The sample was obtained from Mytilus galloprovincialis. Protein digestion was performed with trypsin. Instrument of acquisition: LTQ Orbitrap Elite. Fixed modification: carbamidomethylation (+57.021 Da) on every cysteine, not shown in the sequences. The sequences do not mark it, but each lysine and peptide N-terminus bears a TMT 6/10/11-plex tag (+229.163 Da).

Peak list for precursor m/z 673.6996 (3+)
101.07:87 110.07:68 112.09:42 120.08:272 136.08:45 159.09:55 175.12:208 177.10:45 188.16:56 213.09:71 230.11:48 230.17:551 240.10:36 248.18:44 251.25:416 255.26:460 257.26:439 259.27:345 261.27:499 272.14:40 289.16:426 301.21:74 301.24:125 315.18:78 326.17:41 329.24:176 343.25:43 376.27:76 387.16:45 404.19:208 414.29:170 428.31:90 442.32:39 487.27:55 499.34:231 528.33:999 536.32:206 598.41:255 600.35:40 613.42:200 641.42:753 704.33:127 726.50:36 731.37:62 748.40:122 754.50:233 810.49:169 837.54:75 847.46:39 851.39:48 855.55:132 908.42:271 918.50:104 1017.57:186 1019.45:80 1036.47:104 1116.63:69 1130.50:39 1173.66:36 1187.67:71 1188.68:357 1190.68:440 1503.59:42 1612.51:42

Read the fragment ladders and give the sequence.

The precursor ion at m/z 673.6996 carries charge 3+, so its neutral mass is 2018.077 Da.

For the y series, read from the C-terminus and start from water plus a proton (19.018):
y1 175.12: +156.10 = R
y? 289.16: +114.04 = perhaps N, or G + G
y? 404.19: +115.03 = perhaps D
y? 704.33: +300.14 = maybe H + Y, or N + W; order not shown
y? 851.39: +147.06 = F
y? 908.42: +57.03 = G
y? 1036.47: +128.05 = Q
From the end of the y ladder to the whole peptide (MH+): 982.61 = an unread stretch

We read the b series from the N-terminus, starting from a proton (1.007):
b1 301.21: +300.20 = A with the terminal +229.16
b2 414.29: +113.08 = L/I
b3 528.33: +114.04 = N
b4 641.42: +113.09 = L/I
b5 754.50: +113.08 = L/I
b6 855.55: +101.05 = T

The complement of y 1036.47 lies 128.07 from b 855.55: Q

That gives ALNLLTQQGF[300.14][115.03][114.04]R; these steps do not settle the rest. L stands for leucine or isoleucine, which have the same mass.

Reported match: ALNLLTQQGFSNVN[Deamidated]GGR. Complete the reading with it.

300.14: SNV, 300.143 by calculation
115.03: N[Deamidated], 115.027 by calculation
114.04: GG, 114.043 by calculation
Total: 2018.075 Da calculated, 2018.077 Da from the precursor.

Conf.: high, 99%
Labelled peaks:
- 101.07: immonium Q
- 112.09: immonium R-NH3
- 120.08: immonium F
- 175.12: y(1)
- 230.17: whole tag
- 272.14: y(3)-NH3
- 289.16: y(3)
- 301.21: b(1)
- 387.16: y(4)-NH3
- 404.19: y(4)
- 414.29: b(2)
- 528.33: b(3)
- 613.42: a(4)
- 641.42: b(4)
- 704.33: y(7)
- 726.50: a(5)
- 754.50: b(5)
- 837.54: b(6)-H2O
- 851.39: y(8)
- 855.55: b(6)
- 908.42: y(9)
- 1019.45: y(10)-NH3
- 1036.47: y(10)